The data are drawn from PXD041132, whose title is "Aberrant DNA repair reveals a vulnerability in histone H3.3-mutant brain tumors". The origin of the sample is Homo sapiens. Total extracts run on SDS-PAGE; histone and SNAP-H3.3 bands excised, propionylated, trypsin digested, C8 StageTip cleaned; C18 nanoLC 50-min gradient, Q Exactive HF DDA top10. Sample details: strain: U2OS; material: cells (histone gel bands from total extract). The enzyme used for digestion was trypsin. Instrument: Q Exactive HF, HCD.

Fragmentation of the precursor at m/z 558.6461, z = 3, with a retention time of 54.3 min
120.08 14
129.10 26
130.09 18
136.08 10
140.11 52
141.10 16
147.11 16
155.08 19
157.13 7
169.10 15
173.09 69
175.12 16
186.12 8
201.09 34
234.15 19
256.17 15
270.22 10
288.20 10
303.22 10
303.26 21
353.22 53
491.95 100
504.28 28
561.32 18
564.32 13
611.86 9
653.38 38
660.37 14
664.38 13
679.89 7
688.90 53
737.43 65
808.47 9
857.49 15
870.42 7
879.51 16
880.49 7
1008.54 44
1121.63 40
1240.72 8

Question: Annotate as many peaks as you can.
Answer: 120.08: immonium F, 129.10: y1-H2O, 130.09: y1-NH3, 141.10: internal-PA-CO, 147.11: y1, 169.10: internal-PA, 173.09: a2, 201.09: b2, 234.15: y2, 256.17: internal-AK[+56.0262], 353.22: internal-PAK[+56.0262], 491.95: y13(3+), 561.32: y10(2+), 653.38: y11(2+), 679.89: y12-H2O(2+), 688.90: y12(2+), 737.43: y13(2+), 808.47: y7, 879.51: y8, 1008.54: y9, 1121.63: y10

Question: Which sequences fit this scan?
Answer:
#1 AEPAK[+56.0262]IEAFRASLSK - 90%